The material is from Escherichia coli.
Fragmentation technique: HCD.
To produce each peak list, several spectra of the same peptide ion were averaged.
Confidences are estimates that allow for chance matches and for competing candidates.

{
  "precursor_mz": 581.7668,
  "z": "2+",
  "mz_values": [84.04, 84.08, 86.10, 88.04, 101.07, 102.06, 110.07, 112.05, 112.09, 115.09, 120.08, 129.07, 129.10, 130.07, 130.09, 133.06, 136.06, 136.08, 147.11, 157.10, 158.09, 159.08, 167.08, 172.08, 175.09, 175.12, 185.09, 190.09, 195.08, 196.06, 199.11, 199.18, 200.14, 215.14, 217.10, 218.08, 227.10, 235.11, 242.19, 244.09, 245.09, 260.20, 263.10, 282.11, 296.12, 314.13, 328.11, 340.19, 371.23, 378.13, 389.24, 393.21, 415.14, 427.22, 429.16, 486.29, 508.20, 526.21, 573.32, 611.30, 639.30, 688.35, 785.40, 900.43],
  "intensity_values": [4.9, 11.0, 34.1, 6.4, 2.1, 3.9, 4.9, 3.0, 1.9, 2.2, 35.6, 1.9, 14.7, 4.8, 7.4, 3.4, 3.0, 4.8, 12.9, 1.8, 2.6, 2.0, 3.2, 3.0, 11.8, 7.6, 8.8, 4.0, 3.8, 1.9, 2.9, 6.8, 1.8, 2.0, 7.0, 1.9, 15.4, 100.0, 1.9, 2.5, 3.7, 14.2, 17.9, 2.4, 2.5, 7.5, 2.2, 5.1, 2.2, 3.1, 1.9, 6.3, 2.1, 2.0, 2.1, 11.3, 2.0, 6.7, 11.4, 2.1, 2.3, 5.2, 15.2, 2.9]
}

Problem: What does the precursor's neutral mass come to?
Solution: 1161.519 Da, i.e. (m/z − 1.00728) × 2.

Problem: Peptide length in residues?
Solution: 10 amino acid residues.

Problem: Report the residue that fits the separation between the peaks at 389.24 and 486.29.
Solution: The difference is 97.05, which corresponds to proline (P), residue mass 97.05.

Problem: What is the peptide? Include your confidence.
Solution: DFDPDSPEIK
Reliability: 99%

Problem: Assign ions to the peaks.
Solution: y1 at 147.11, y2 at 260.20, y3 at 389.24, y4 at 486.29, y5 at 573.32, y6 at 688.35, y7 at 785.40, y7^2 at 393.21, y8 at 900.43, b2 at 263.10, b3 at 378.13, y1-18 at 129.10, y1-17 at 130.09, y2-18 at 242.19, y3-18 at 371.23, b2-18 at 245.09, a1 at 88.04, a2 at 235.11, internal-SP-28 at 157.10, internal-SP-18 at 167.08, internal-SP at 185.09, internal-PE-28 at 199.11, internal-PE at 227.10, internal-SPE-18 at 296.12, internal-SPE at 314.13, internal-DPD at 328.11, internal-PEI at 340.19, internal-DPDS at 415.14, internal-SPEI at 427.22, internal-DSPE at 429.16, internal-PDSPE at 526.21, internal-PDSPEI at 639.30, imm. E-18 at 84.04, imm. K-17 at 84.08, imm. L/I at 86.10, imm. E at 102.06, imm. F at 120.08

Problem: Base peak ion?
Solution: For m/z 235.11, the assignment is a2: the first 2 residues (DF), charge 1+, minus CO.

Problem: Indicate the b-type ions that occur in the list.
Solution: b2 and b3.